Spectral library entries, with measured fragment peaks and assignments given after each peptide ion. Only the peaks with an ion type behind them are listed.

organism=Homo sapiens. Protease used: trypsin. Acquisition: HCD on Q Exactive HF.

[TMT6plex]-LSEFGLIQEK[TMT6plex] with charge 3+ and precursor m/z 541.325
<peaks>
120.08 22 = imm. F
230.17 37 = whole tag
308.19 11 = y3-H2O++
315.26 8 = a1+
343.25 17 = b1+
376.28 54 = y1+
430.29 9 = b2+
487.31 8 = y2-H2O+
505.32 40 = y2+
531.33 9 = a3+
559.33 43 = b3+
615.37 4 = y3-H2O+
616.35 22 = y3-NH3+
633.38 29 = y3+
678.40 10 = a4+
706.40 26 = b4+
735.42 6 = a5+
746.46 5 = y4+
763.42 100 = b5+
848.51 21 = a6+
876.50 23 = b6+
</peaks>
Match probability: 0.99

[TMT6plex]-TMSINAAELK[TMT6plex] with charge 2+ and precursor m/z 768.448
<peaks>
230.17 100 = whole tag
303.22 9 = a1+
331.22 19 = b1+
376.28 50 = y1+
462.26 14 = b2+
489.36 19 = y2+
521.30 8 = a3+
549.29 23 = b3+
618.40 7 = y3+
662.37 7 = b4+
689.44 8 = y4+
776.42 17 = b5+
847.45 11 = b6+
874.52 7 = y6+
918.49 6 = b7+
1047.53 10 = b8+
</peaks>
Match probability: 0.99

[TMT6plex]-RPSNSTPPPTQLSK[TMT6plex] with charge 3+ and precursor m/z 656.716
<peaks>
195.11 12 = int PP
230.17 66 = whole tag
376.28 42 = y1+
386.22 11 = b5++
386.27 22 = b1+
424.22 10 = int PPTQ
427.74 37 = b6-H2O++
436.74 20 = b6++
451.78 10 = y6++
463.31 100 = y2+
476.26 44 = b7-H2O++
485.27 24 = b7++
500.31 67 = y7++
533.80 24 = b8++
548.83 9 = y8++
576.39 62 = y3+
667.37 10 = b4-NH3+
687.42 18 = y4-NH3+
704.45 29 = y4+
743.44 11 = a5+
771.43 11 = b5+
805.50 32 = y5+
844.48 69 = a6+
854.47 32 = b6-H2O+
872.48 31 = b6+
902.55 78 = y6+
999.60 40 = y7+
</peaks>
Match probability: 0.99